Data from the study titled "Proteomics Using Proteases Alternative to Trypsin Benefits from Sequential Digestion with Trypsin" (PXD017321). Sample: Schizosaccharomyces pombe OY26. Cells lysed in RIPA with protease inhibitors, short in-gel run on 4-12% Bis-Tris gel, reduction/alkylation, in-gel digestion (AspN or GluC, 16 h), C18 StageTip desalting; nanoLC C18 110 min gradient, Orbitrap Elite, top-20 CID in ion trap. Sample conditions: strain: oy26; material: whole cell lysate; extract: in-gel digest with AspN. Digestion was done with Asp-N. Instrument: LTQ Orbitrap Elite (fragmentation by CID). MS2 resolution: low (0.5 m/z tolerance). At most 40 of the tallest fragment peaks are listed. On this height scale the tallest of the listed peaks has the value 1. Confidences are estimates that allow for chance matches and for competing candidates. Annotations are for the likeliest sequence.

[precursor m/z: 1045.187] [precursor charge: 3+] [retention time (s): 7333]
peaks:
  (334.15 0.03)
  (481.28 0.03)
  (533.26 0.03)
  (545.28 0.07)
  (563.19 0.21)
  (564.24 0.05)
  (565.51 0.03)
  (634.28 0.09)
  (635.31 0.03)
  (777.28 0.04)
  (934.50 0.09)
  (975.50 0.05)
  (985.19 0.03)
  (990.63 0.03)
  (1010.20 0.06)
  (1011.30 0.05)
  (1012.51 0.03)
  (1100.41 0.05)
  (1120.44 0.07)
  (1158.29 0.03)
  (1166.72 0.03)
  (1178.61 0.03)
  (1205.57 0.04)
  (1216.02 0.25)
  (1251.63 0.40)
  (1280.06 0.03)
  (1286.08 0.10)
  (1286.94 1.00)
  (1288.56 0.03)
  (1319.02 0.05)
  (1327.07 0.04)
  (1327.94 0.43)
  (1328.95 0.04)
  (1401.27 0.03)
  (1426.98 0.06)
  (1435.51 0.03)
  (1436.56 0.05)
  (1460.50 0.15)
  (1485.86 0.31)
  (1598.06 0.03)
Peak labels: 481.28 b(4) | 545.28 y(6)-H2O | 563.19 y(6) | 564.24 y(6) M+1 | 634.28 y(7) | 635.31 y(7) M+1 | 934.50 y(26)^3 | 1251.63 y(13) | 1286.08 b(23)^2 | 1327.07 y(25)^2 | 1435.51 b(27)^2
Top hit: DAFFPFPDNIYRLAQSGVKYVAAPGGSVM[+15.9949]
Probability correct: 0.85
Next best: anything else 0.15
PTMs: oxidation on M29
Formula: C145H213N35O41S
Bonds covered: 6 of 28
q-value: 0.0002
Protein match: Bifunctional purine biosynthesis protein ade10 (ade10, O74928)
Location: 532-560
Measured neutral mass: 3132.539 Da